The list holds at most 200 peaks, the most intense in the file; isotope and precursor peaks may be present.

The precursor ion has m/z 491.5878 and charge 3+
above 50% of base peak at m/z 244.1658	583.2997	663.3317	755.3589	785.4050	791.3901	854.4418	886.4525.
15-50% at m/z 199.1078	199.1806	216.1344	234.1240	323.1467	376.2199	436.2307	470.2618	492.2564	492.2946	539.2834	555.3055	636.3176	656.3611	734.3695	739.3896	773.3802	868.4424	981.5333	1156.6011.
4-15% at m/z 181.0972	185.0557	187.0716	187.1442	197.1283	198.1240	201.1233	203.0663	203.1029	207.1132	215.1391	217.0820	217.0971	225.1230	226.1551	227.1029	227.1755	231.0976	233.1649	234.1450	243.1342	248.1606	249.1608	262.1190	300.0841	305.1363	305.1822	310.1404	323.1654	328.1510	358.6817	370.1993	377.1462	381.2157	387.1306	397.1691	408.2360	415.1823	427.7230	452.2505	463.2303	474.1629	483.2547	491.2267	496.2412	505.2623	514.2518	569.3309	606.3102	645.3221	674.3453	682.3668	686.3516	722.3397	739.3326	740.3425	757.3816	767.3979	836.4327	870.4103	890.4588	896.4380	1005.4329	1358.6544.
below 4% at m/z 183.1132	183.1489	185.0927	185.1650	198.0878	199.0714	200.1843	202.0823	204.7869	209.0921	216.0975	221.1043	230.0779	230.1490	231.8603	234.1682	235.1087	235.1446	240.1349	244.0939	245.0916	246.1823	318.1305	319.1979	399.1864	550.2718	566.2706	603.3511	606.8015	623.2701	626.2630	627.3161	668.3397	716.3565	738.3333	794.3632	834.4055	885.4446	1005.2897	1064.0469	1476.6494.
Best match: HNALFVGAGTEGATK - very strong
Mods: none
Calculated monoisotopic mass: 1471.7419 Da
Error: -0.3 ppm
Matched intensity: 26%
Cleavages seen: 11 of 14
From protein: Nuclear protein STH1/NPS1 (STH1, P32597)
Measured neutral mass: 1471.742 Da
Ion assignments:
230.15,y2-H2O+
248.16,y2+
305.14,b3-H2O+
319.20,y3+
323.15,b3+
323.17,y7-H2O++
358.68,y8-H2O++
370.20,b7++
376.22,y4+
408.24,a4+
436.23,b4+
505.26,y5+
555.31,a5+
566.27,b5-NH3+
583.30,b5+
606.31,y6+
645.32,y7-H2O+
663.33,y7+
682.37,b6+
716.36,y8-H2O+
734.37,y8+
739.39,b7+
773.38,y9-H2O+
791.39,y9+
890.46,y10+

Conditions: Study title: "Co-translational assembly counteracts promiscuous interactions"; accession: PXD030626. Biological source: Saccharomyces cerevisiae. Sample details: material: affinity pull-down eluate. The peptides come from proteins digested with trypsin. Mass spectrometer used: Orbitrap Fusion Lumos. Multiply charged fragments may be listed at their singly charged m/z, since the data were charge-deconvoluted.